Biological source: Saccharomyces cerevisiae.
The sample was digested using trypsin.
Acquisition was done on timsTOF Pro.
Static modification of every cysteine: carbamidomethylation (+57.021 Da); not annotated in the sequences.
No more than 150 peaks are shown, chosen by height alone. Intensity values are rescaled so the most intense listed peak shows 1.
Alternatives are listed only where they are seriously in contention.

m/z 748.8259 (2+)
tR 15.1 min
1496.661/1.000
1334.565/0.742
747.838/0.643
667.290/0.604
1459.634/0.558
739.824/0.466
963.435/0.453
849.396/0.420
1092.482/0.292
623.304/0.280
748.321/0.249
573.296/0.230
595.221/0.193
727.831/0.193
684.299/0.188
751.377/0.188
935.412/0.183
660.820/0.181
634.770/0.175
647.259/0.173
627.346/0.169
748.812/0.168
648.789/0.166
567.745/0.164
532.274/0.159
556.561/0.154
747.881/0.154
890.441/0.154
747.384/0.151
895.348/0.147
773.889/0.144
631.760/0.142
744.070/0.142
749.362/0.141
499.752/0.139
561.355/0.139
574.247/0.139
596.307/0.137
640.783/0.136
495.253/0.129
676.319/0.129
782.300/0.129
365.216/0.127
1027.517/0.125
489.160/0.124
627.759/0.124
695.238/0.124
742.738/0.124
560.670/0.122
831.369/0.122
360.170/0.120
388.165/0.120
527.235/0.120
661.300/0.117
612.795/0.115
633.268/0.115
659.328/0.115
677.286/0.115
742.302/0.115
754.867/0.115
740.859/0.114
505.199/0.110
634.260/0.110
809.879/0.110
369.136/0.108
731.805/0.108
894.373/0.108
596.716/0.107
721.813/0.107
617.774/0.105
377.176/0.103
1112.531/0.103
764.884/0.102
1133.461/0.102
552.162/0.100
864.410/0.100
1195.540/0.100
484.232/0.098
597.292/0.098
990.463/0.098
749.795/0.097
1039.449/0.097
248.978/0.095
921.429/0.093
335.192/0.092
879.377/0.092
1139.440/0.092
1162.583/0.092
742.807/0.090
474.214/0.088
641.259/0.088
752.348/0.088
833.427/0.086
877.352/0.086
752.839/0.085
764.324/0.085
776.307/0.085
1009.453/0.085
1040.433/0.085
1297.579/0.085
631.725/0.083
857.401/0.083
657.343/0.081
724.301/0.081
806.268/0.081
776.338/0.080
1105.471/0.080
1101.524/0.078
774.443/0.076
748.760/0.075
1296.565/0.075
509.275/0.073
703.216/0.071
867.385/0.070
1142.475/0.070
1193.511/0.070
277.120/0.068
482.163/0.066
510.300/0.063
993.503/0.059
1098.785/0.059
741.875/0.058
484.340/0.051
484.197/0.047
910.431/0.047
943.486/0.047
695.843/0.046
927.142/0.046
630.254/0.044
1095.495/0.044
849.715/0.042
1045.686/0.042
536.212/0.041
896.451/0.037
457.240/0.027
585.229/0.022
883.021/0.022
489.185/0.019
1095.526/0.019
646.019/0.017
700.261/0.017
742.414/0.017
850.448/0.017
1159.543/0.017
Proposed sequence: EAGFENPEEEFAK
Certainty: confident, 99%
Chemical formula: C66H93N15O25
Monoisotopic mass: 1495.6467 Da
Error: -6.3 ppm
Bonds covered: 8 of 12
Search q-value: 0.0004
Protein match: Myosin light chain 2 (MLC2, Q06580)
Precursor neutral mass: 1495.637 Da
Matched peaks: 365.216 y3, 623.304 y5, 752.348 y6, 849.396 y7, 963.435 y8, 1092.482 y9, 1296.565 y11, 648.789 y11(2+), 684.299 y12(2+), 630.254 b6-H2O, 739.824 p-H2O(2+), 1297.579 y11 isotope